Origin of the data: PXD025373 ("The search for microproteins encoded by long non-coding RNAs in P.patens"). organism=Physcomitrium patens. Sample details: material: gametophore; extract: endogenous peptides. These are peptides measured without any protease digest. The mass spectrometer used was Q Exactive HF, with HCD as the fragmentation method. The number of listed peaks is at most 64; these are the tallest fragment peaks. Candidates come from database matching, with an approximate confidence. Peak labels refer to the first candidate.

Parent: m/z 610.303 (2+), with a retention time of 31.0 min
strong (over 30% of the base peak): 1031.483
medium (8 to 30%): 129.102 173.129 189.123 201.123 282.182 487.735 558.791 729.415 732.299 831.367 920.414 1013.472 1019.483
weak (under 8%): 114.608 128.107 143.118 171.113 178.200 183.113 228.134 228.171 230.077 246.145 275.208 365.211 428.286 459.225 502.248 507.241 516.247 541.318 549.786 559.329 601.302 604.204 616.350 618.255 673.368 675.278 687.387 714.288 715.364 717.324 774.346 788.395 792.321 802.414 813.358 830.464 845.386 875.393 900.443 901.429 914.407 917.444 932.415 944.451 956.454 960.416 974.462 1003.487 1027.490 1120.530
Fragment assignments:
189.123: y2 +LG
246.145: y3 +G
792.321: y9
920.414: y10 +K
1019.483: y11 +V
1120.530: y12 +T
201.123: b2 +VT
428.286: b4 +VK
559.329: b5 +M
616.350: b6 +G
687.387: b7 +A
802.414: b8 +D
917.444: b9 +D
459.225: b9++
974.462: b10 +G
487.735: b10++
1031.483: b11 +G
516.247: b11++
171.113: y2-H2O
228.134: y3-H2O
183.113: b2-H2O
282.182: b3-H2O
541.318: b5-H2O
956.454: b10-H2O
1013.472: b11-H2O
507.241: b11-H2O++
173.129: a2
1003.487: a11
601.302: precursor-H2O++
228.171: internal-VK
230.077: internal-DGG
Top hit: VTVKMGADDGGLG (prob. 99%)
Modified residues: none | Calculated mass: 1218.5914 Da | Intensity explained: 62% | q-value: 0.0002 | From protein: Plastocyanin (LOC112295042, A9RDX6) | Measured neutral mass: 1218.591 Da | Residues the ladder does not order: L12-G13